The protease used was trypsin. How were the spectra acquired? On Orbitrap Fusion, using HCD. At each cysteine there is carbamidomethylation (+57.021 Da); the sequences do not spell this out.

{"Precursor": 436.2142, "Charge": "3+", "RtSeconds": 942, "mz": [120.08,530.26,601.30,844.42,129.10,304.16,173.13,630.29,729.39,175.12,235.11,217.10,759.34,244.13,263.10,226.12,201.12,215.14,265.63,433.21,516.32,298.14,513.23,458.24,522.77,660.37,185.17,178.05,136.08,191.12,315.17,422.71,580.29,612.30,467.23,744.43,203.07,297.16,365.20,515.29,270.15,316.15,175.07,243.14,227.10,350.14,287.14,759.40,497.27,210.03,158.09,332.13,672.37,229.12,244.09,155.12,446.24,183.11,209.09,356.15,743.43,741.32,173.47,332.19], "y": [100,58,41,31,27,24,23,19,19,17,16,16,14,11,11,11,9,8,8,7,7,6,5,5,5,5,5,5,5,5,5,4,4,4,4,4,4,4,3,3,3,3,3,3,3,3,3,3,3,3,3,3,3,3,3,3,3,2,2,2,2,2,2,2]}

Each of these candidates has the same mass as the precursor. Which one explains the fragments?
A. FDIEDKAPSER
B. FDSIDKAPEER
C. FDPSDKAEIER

FDSIDKAPEER, labeled B.

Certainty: 0.99
Fragment matches:
imm. F 120.08
y(4) 530.26
y(5) 601.30
y(7) 844.42
y(2) 304.16
internal SI-CO 173.13
y(6) 729.39
y(1) 175.12
a(2) 235.11
internal DK 244.13
b(2) 263.10
internal SI 201.12
y(4)²⁺ 265.63
y(3) 433.21
internal APE 298.14
y(4)-NH3 513.23
y(9)²⁺ 522.77
internal DKA 315.17
y(7)²⁺ 422.71
y(10)²⁺ 580.29
internal DS 203.07
y(6)²⁺ 365.20
internal DSI 316.15
internal DS-CO 175.07
internal PE 227.10
b(3) 350.14
y(2)-NH3 287.14
y(1)-NH3 158.09
b(3)-H2O 332.13
internal ID 229.12
internal SI-H2O 183.11
internal PE-H2O 209.09
internal PEE 356.15